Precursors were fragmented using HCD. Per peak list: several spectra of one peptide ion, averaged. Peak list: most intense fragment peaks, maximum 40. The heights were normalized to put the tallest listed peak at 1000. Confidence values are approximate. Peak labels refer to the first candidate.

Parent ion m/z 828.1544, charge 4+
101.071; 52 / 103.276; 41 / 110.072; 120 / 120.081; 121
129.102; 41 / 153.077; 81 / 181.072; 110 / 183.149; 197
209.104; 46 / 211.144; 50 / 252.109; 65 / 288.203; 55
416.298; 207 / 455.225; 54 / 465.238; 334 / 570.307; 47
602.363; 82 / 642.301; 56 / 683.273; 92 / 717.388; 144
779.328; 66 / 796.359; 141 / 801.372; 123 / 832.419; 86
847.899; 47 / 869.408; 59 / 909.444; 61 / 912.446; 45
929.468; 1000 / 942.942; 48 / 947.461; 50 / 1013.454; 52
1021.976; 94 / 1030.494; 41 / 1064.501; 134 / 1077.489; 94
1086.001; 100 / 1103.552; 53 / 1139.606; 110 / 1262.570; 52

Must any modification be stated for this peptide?
Yes; carbamylation on the N-terminus and carbamidomethylation on C9.

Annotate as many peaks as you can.
y3 = 416.298; y5 = 602.363; y6 = 717.388; y7 = 832.419; y8 = 929.468; y8^2 = 465.238; y10 = 1139.606; y10^2 = 570.307; b1 = 181.072; b2 = 252.109; b6 = 683.273; b7 = 796.359; b8 = 909.444; b8^2 = 455.225; b15^2 = 869.408; b16^2 = 942.942; b18^2 = 1021.976; b19^2 = 1086.001; y1-H2O = 129.102; y8-NH3 = 912.446; b7-NH3 = 779.328; b18-NH3^2 = 1013.454; b19-NH3^2 = 1077.489; a1 = 153.077; internal-PL-CO = 183.149; internal-HA = 209.104; internal-PL = 211.144; imm(Q) = 101.071; imm(H) = 110.072; imm(F) = 120.081

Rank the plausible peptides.
[Carbamyl]-HATNSELLC[Carbamidomethyl]EAFLHAFTGQPLPDDADLRK (0.99)

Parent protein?
Met repressor (metJ, P0A8U6), residues 51 to 79.

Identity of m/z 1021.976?
m/z: 1021.976 | Ion: b18^2 | Description: the first 18 residues (HATNSELLCEAFLHAFTG), charge 2+